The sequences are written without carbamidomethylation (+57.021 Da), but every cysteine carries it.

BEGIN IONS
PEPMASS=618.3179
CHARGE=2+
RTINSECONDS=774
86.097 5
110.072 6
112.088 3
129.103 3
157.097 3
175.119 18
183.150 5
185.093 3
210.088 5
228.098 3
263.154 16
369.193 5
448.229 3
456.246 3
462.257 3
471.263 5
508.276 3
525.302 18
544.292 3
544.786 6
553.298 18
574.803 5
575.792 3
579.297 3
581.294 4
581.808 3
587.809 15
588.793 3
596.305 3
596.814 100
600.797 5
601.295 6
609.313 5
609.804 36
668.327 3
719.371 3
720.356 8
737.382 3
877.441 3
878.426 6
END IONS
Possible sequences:
1. [Carbamyl]-SPIGTPDGHRR [90%]
Modified residues: carbamylation on the N-terminus; Formula: C50H82N20O17; Calculated mass: 1234.6167 Da; Intensity explained: 47%; Protein match: 50S ribosomal protein L30 (rpmD, A0A0S4KWD4); Precursor neutral mass: 1234.621 Da
Fragment ions: imm(L/I) at 86.10, imm(H) at 110.07, imm(R-17) at 112.09, y1 at 175.12, b2-18 at 210.09, b2 at 228.10, y6^2+ at 369.19, y8^2+ at 448.23, y4-17 at 508.28, y4 at 525.30, y10-18^2+ at 544.29, y10-17^2+ at 544.79, y10^2+ at 553.30, int(PIGTPD) at 581.29, b6 at 596.31, precursor-18^2+ at 609.31, precursor-17^2+ at 609.80, y6-18 at 719.37, y6-17 at 720.36, y6 at 737.38, y8-18 at 877.44, y8-17 at 878.43

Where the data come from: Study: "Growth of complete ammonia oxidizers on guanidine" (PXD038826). Sample source (organism): Candidatus Nitrospira inopinata. Enzymatic digestion was performed using trypsin. Tandem mass spectra were obtained on Q Exactive HF by means of HCD fragmentation.